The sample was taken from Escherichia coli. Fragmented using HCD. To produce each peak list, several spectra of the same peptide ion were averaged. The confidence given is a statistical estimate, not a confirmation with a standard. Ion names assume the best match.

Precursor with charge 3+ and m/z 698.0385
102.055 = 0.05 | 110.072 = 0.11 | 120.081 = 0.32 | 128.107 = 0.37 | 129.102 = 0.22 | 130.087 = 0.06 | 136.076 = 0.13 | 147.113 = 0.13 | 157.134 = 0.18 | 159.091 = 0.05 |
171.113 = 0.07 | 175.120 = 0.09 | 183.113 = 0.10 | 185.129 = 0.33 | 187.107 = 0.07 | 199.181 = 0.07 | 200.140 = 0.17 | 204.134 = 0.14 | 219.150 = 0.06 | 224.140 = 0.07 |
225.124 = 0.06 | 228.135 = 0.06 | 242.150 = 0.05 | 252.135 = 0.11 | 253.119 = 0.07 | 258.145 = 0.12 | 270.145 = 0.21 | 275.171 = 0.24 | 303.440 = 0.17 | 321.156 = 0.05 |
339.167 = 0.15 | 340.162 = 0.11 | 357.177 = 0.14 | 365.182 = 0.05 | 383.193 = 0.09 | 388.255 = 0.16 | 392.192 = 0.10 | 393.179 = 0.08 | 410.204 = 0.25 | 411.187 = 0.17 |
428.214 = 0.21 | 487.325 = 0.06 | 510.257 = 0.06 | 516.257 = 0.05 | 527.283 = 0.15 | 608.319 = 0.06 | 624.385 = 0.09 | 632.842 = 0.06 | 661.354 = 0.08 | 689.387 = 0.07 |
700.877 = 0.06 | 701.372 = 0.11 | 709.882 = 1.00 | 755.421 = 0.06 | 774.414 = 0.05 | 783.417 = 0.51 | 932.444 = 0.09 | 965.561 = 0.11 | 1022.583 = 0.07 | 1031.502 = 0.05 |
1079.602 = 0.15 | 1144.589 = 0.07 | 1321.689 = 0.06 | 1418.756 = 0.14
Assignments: y1 (147.113), y2 (204.134), y3 (275.171), y4 (388.255), y5 (487.325), y6 (624.385), y7 (755.421), y9 (965.561), y10 (1022.583), y11 (1079.602), y13(2+) (632.842), y14(2+) (661.354), y15 (1418.756), y15(2+) (709.882), y16(2+) (783.417), y19(3+) (608.319), b2 (270.145), b3 (357.177), b4 (428.214), b5 (527.283), y1-H2O (129.102), y1-NH3 (130.087), y2-NH3 (187.107), y3-NH3 (258.145), y15-NH3(2+) (701.372), b2-H2O (252.135), b2-NH3 (253.119), b3-H2O (339.167), b4-H2O (410.204), b4-NH3 (411.187), b5-NH3 (510.257), a1 (128.107), a2 (242.150), IA-CO internal (157.134), AV internal (171.113), IA internal (185.129), PGGQ internal (340.162), imm(H) (110.072), imm(F) (120.081)
Candidate: (ac)-LNSAVFPGGQGGPLMHVIAGK [99%]
Bonds covered: 17 of 20; Protein match: Serine hydroxymethyltransferase (glyA, P0A825); Protein positions: 252-272; Species: Escherichia coli